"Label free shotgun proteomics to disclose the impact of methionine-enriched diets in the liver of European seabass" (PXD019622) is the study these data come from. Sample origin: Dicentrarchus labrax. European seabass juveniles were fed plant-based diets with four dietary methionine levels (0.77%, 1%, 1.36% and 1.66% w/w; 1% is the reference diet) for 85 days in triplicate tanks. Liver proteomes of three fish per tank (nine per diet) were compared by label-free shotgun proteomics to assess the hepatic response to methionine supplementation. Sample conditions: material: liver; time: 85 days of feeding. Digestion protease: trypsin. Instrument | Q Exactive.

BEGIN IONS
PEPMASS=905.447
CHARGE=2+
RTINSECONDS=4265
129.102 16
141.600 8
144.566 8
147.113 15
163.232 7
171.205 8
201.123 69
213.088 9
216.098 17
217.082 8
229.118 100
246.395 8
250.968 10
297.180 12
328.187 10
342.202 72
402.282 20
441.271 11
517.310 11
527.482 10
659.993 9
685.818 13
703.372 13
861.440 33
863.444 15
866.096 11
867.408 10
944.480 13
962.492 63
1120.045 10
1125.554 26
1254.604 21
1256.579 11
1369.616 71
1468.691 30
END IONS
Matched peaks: 129.102 (y1-H2O); 147.113 (y1); 201.123 (a2); 216.098 (internal-GTG); 229.118 (b2); 328.187 (internal-IVD); 342.202 (b3); 402.282 (y3); 441.271 (b4); 517.310 (y4); 703.372 (y6); 861.440 (y8); 944.480 (y9-H2O); 962.492 (y9); 1125.554 (y10); 1254.604 (y11); 1369.616 (y12); 1468.691 (y13)
Proposed sequence: DLIVDEYTGTGEDRVK
Match confidence: very high, 99%
PTMs: none
Formula: C77H124N20O30
Calculated mass: 1808.8792 Da
Backbone bonds with an ion: 11 of 15
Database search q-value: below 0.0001
Source protein: Carboxylesterase 2b (ces2b, A0A8P4GEB0)
Order not shown by the fragments: D1-L2, G9-T10, G11-E12, R14-V15